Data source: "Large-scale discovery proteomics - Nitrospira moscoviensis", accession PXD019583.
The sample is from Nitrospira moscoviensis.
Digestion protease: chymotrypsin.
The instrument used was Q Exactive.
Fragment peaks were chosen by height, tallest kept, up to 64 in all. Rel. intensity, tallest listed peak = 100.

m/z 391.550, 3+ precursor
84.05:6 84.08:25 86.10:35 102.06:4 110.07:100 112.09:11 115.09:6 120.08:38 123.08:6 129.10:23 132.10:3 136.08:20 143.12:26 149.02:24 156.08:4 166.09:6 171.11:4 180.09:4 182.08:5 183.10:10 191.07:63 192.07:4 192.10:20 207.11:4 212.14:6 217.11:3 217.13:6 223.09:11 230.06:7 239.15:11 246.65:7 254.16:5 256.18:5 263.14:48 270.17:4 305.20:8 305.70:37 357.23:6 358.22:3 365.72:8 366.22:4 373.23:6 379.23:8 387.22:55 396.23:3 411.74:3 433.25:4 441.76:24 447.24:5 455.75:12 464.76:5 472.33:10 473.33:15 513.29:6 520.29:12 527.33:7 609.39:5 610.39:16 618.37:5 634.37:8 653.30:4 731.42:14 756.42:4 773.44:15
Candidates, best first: {"VRTYPRHPF": 0.99}
Modifications: none
Molecular formula: C55H81N17O12
Calculated monoisotopic mass: 1171.6251 Da
Bond coverage: 6 of 8
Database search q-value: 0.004
Neutral mass: 1171.628 Da
Cleavage: one end was not made by the enzyme
Stretches of unproven order: V1-R2, P5-R6
Peak labels:
110.07,H immonium
387.22,b6++
263.14,y2
120.08,F immonium
136.08,Y immonium
773.44,b6
520.29,b4
455.75,b7++
112.09,R-NH3 immonium
239.15,b2-NH3
357.23,b3
166.09,y1
256.18,b2
447.24,b7-NH3++
756.42,b6-NH3